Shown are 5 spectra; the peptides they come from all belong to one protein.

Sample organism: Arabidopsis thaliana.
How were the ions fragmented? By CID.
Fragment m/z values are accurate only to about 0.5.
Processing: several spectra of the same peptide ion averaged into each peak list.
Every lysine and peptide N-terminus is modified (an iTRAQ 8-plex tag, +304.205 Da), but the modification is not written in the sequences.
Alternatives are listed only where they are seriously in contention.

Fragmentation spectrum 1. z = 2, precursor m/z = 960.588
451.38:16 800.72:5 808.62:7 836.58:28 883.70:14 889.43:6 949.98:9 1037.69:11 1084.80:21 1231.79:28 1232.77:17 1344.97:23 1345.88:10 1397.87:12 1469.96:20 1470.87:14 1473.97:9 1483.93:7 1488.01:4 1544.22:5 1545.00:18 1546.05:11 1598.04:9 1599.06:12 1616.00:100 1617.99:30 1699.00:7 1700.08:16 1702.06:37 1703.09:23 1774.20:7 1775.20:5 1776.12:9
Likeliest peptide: AAEIFSNKK
Est. probability: 99%
Peak assignments: 451.38 y1 | 808.62 a5 | 836.58 b5 | 883.70 y2 | 1037.69 b7 | 1084.80 y4 | 1231.79 y5 | 1232.77 y5 M+1 | 1344.97 y6 | 1345.88 y6 M+1 | 1469.96 b8 | 1470.87 b8 M+1 | 1473.97 y7 | 1545.00 y8 | 1546.05 y8 M+1

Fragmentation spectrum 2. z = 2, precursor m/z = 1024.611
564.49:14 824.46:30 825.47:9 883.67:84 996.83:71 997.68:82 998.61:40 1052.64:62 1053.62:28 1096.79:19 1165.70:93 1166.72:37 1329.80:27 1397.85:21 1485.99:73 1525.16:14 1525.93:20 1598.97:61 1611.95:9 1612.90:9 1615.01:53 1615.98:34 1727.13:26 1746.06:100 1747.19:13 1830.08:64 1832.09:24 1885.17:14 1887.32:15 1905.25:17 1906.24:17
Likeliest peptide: EEGGFEVIKK
Est. probability: 99%
Peak assignments: 824.46 b5 | 825.47 b5 M+1 | 883.67 y2 | 996.83 y3 | 1052.64 b7 | 1053.62 b7 M+1 | 1165.70 b8 | 1166.72 b8 M+1 | 1485.99 y8 | 1615.01 y9 | 1615.98 y9 M+1

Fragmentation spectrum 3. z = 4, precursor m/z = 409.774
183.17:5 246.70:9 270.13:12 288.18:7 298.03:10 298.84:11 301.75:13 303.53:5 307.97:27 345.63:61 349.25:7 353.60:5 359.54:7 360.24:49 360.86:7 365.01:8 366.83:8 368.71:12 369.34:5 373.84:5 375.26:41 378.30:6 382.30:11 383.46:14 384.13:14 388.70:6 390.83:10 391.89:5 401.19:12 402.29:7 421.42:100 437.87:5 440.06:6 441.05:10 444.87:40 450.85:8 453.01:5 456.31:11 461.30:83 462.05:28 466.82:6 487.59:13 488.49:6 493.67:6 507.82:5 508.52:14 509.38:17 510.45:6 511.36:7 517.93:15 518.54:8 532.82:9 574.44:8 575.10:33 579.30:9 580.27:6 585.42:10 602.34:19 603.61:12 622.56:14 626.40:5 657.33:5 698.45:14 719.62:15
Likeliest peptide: KAILNLSLR
Est. probability: 99%
Peak assignments: 270.13 y2-H2O | 288.18 y2 | 301.75 y5^2 | 375.26 y3 | 461.30 b3^2 | 517.93 b4^2 | 575.10 b5^2 | 602.34 y5 | 622.56 b6-H2O^2

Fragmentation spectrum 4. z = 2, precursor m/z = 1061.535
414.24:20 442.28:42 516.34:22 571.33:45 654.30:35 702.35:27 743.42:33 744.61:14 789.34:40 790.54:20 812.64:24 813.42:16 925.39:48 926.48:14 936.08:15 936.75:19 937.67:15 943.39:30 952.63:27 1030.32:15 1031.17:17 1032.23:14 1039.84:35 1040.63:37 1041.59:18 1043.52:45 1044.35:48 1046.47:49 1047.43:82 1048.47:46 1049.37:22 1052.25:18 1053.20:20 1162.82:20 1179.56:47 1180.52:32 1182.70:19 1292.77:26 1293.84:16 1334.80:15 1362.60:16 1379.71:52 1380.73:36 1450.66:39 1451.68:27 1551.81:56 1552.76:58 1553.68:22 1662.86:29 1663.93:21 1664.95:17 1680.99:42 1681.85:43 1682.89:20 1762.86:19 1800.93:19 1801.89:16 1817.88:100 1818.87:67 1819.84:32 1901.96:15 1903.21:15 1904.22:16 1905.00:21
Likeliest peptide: HETASIDQFSWGVANR
Est. probability: 99%
Peak assignments: 414.24 a1 | 442.28 b1 | 516.34 y5 | 571.33 b2 | 654.30 b3-H2O | 702.35 y6 | 743.42 b4 | 744.61 b4 M+1 | 789.34 y7 | 943.39 b6 | 1040.63 b7-H2O | 1041.59 b7-H2O M+1 | 1179.56 y10 | 1180.52 y10 M+1 | 1292.77 y11 | 1293.84 y11 M+1 | 1362.60 y12-NH3 | 1379.71 y12 | 1380.73 y12 M+1 | 1450.66 y13 | 1451.68 y13 M+1 | 1551.81 y14 | 1552.76 y14 M+1 | 1662.86 y15-H2O | 1663.93 y15-H2O M+1 | 1680.99 y15 | 1681.85 y15 M+1 | 1762.86 b13

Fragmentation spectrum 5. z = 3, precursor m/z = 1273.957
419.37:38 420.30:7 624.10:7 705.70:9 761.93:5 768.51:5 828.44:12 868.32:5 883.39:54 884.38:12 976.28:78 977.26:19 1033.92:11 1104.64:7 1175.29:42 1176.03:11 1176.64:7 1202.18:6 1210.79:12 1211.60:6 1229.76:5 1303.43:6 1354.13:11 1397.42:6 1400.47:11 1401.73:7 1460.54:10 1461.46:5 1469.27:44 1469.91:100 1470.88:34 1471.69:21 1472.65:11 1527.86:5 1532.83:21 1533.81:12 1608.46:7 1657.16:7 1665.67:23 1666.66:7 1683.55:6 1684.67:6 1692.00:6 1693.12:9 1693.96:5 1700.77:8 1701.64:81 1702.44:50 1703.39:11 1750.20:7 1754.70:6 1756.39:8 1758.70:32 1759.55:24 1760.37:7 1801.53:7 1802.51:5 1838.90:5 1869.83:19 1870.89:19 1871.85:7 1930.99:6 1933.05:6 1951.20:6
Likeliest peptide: WNYDGSSTGQAPGEDSEVILYPQAIFRDPFR
Est. probability: 99%
Peak assignments: 419.37 y3 or y6^2 | 705.70 y11^2 | 761.93 y12^2 | 768.51 b3 | 883.39 b4 | 884.38 b4 M+1 | 976.28 y16^2 | 1033.92 y17^2 | 1175.29 y20^2 | 1210.79 y21^2 | 1303.43 y23^2 | 1354.13 y24^2 | 1397.42 y25^2 | 1400.47 b23^2 or b10 | 1460.54 y27-H2O^2 or y27-NH3^2 | 1469.27 y27^2 | 1608.46 y29^2 | 1665.67 y30^2 | 1701.64 b28^2 | 1754.70 b14 | 1869.83 b15 | 1870.89 b15 M+1 | 1933.05 y16-H2O | 1951.20 y16

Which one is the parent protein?
Glutamine synthetase, chloroplastic/mitochondrial (GLN2, Q43127).

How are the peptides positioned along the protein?
WNYDGSSTGQAPGEDSEVILYPQAIFRDPFR (111-141), AAEIFSNKK (168-176), EEGGFEVIKK (317-326), KAILNLSLR (326-334), HETASIDQFSWGVANR (354-369).

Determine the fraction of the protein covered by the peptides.
The peptides cover 74 of the 430 residues, i.e. 17%.